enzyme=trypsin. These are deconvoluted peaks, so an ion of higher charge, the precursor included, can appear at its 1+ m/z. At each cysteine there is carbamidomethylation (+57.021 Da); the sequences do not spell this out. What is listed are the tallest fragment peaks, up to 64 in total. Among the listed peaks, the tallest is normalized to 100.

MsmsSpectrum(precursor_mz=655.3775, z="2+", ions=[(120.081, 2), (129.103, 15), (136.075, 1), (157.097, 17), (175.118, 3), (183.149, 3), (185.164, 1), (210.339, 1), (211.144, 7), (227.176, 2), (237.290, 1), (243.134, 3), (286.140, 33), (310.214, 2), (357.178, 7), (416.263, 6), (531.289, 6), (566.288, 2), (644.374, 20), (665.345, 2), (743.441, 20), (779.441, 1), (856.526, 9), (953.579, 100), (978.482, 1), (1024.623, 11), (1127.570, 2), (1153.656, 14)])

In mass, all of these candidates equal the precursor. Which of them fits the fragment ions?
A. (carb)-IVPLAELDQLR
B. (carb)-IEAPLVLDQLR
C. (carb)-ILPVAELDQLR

B: (carb)-IEAPLVLDQLR.

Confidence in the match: 85%
Matched peaks:
m/z 129.103: a1
m/z 157.097: b1
m/z 175.118: y1
m/z 183.149: int(PL-CO)
m/z 211.144: int(PL)
m/z 286.140: b2
m/z 310.214: int(PLV)
m/z 357.178: b3
m/z 416.263: y3
m/z 531.289: y4
m/z 644.374: y5
m/z 743.441: y6
m/z 856.526: y7
m/z 953.579: y8
m/z 1024.623: y9
m/z 1153.656: y10